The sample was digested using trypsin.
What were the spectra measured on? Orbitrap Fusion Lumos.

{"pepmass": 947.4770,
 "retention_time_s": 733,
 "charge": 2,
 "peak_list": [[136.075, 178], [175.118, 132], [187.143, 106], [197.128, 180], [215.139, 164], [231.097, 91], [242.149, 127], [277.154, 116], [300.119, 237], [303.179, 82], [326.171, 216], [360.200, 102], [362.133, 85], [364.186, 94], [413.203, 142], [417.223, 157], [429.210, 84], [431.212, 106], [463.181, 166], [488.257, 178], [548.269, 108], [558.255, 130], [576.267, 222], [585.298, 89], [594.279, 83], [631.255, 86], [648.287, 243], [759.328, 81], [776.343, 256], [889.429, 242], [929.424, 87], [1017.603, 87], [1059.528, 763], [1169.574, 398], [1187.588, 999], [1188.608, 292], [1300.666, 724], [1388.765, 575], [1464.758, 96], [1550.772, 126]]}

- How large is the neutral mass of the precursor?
  The neutral mass is 1892.939 Da, from (m/z − 1.00728) × 2.

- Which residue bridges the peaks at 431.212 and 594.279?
  It works out to 163.067, which fits tyrosine (Y) (residue mass 163.063).

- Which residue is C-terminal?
  Arginine, symbol R.

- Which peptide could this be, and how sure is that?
  LTESYIQLGLQC(cam)AGGAGR
Confidence: 0.99

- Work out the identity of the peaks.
  imm Y 136.075 | y_1 175.118 | a_2 187.143 | b_2-H2O 197.128 | b_2 215.139 | int. TE 231.097 | int. IQ 242.149 | int. YI 277.154 | y_3 303.179 | b_3-H2O 326.171 | y_4 360.200 | int. SYI 364.186 | b_4-H2O 413.203 | y_5 417.223 | b_4 431.212 | y_6 488.257 | b_5-H2O 576.267 | b_5 594.279 | y_7-NH3 631.255 | y_7 648.287 | y_8-NH3 759.328 | y_8 776.343 | y_9 889.429 | y_10-NH3 929.424 | y_11 1059.528 | y_12 1187.588 | y_13 1300.666 | y_15 1550.772

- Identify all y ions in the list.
  y1, y3, y4, y5, y6, y7, y8, y9, y11, y12, y13 and y15.

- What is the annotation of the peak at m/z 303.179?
  mz=303.179; ion=y_3; description=the last 3 residues (AGR), charge 1+

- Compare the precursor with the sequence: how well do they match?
  The m/z should be 947.4780 in theory, so the error is -1.1 ppm.

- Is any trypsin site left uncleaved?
  None present.